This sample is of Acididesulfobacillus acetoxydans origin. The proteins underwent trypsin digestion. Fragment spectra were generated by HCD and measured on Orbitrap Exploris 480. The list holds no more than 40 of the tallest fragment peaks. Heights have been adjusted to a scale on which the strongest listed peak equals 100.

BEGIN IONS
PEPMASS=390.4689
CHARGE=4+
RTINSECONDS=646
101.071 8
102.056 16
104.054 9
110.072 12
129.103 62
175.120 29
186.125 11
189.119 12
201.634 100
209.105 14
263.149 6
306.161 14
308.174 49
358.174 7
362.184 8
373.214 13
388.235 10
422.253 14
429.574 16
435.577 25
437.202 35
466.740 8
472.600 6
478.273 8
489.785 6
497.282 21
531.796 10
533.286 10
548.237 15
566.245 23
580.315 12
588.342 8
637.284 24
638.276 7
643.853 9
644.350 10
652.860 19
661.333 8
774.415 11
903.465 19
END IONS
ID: SRGYKLDTIHAAAR
Confidence: 60%
Alternatives: none of these (40%)
Peak identities: y1 (175.120) | b8-H2O (903.465) | immonium H (110.072) | y4 (388.235) | y5 2+ (263.149)
Probable second peptide in the scan: AHVPQAEMMR (3+), giving b2 (209.105) | y2 (306.161) | b3 (308.174) | y3 (437.202) | b5 (533.286) | y4 (566.245) | y5 (637.284)